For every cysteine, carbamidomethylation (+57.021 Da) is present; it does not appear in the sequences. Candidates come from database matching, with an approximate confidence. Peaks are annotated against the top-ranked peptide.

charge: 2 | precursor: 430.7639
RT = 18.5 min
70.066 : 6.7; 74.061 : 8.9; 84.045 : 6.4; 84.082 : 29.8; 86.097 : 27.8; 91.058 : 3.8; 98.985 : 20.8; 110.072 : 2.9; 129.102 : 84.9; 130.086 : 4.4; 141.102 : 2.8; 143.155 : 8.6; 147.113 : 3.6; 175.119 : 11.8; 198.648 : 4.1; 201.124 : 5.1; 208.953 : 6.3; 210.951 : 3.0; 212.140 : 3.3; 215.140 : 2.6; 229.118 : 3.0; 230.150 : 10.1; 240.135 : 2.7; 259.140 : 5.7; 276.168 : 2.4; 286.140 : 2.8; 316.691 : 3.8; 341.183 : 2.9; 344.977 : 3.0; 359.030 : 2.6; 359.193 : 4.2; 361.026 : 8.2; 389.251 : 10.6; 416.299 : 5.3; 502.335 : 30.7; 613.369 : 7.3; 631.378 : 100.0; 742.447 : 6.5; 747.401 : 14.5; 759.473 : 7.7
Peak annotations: 175.119 -> y1 +R | 276.168 -> y2 +T | 389.251 -> y3 +L | 502.335 -> y4 +I | 631.378 -> y5 +E | 759.473 -> y6 +K | 230.150 -> b2 +TK | 359.193 -> b3 +E | 259.140 -> y2-NH3 | 613.369 -> y5-H2O | 742.447 -> y6-NH3 | 212.140 -> b2-H2O | 341.183 -> b3-H2O | 74.061 -> a1 | 215.140 -> int LT | 84.045 -> immonium E-H2O | 84.082 -> immonium K-NH3 | 86.097 -> immonium L/I
Rank 1: TKEILTR
Confidence in the match: 99%
Modified residues: none
Elemental formula: C37H69N11O12
Calculated monoisotopic mass: 859.5127 Da
Cleavages seen: 6 of 6
Stretches of unproven order: none

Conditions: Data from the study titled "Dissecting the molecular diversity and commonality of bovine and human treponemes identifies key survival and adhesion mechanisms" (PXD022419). Sample details: organism: Treponema phagedenis; material: cell pellet. The protease used was trypsin. Spectra were acquired on Q Exactive.